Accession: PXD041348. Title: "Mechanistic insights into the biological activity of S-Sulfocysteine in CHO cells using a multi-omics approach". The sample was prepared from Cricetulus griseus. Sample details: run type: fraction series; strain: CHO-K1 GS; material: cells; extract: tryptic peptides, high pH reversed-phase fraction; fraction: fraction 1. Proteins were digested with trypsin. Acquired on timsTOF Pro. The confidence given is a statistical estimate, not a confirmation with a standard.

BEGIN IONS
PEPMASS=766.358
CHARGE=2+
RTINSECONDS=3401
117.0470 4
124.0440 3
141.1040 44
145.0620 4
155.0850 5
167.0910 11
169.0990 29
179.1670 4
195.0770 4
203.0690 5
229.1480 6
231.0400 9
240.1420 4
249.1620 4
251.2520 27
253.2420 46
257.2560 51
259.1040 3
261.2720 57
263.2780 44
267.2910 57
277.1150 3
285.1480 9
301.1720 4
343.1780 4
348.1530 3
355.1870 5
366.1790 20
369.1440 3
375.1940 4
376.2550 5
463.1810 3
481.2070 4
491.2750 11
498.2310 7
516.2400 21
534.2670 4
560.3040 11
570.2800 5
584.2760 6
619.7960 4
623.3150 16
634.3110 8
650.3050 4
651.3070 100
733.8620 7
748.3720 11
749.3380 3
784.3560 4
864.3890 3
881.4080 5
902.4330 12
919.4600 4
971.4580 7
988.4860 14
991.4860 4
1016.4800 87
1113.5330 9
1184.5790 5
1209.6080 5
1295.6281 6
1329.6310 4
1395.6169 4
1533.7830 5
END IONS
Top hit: (tmtpro)-ADC(cam)PPGNPAAGSN
Match probability: 99%
Other contenders: nothing close
Molecular formula: C56[13C]7H99N17[15N]2O23S
Calculated monoisotopic mass: 1530.7057 Da
Matched intensity: 39%
Bond coverage: 9 of 12
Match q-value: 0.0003
Protein's organism: Cricetulus griseus
Neutral mass: 1530.701 Da
Cleavage: one end was not made by the enzyme
Identified fragments:
| m/z | ion |
|---|---|
| 203.07 | y2-NH3 |
| 259.10 | y3-H2O |
| 277.12 | y3 |
| 348.15 | y4 |
| 366.18 | internal PPGN |
| 376.26 | b1 |
| 491.28 | b2 |
| 498.23 | y6-H2O |
| 516.24 | y6 |
| 534.27 | internal PPGNPA |
| 623.32 | a3 |
| 651.31 | b3 |
| 748.37 | b4 |
| 784.36 | y9 |
| 864.39 | y10-NH3 |
| 881.41 | y10 |
| 902.43 | b6 |
| 988.49 | a7 |
| 1016.48 | b7 |
| 1113.53 | b8 |
| 1184.58 | b9 |